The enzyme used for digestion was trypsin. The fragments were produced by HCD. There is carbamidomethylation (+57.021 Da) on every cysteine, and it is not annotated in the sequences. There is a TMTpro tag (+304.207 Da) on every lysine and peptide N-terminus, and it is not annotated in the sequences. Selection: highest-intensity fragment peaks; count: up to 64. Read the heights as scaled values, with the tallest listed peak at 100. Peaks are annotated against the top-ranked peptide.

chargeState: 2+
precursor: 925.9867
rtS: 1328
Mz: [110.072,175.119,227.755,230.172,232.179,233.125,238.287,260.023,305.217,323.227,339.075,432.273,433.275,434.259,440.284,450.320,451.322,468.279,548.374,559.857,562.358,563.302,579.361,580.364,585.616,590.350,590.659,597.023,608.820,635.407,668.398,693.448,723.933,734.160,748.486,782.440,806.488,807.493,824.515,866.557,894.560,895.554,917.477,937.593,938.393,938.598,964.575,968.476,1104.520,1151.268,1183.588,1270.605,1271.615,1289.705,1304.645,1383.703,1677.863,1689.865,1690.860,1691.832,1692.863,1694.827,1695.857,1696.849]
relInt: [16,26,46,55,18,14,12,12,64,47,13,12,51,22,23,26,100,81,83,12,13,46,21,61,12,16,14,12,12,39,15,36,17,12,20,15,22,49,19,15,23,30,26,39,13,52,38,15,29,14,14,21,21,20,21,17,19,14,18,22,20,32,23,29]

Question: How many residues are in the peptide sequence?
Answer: The peptide is 11 residues long.

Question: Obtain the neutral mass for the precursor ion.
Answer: Neutral mass: 1849.959 Da; formula: (m/z − 1.00728) × 2.

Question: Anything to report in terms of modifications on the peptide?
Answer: No.

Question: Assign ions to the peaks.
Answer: y(1) = 451.322; y(2) = 580.364; y(6) = 968.476; y(8) = 1183.588; y(9) = 1270.605; y(10) = 1383.703; b(1) = 468.279; b(3) = 668.398; b(4) = 782.440; b(9) = 1271.615; y(2)-H2O = 562.358; a(1) = 440.284; precursor-NH3 2+ = 917.477; tag ion = 305.217

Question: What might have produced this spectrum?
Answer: YISNTSGEDEK (almost certain)

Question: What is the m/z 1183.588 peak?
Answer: Assignment for m/z 1183.588: y(8), i.e. the last 8 residues (NTSGEDEK), charge 1+.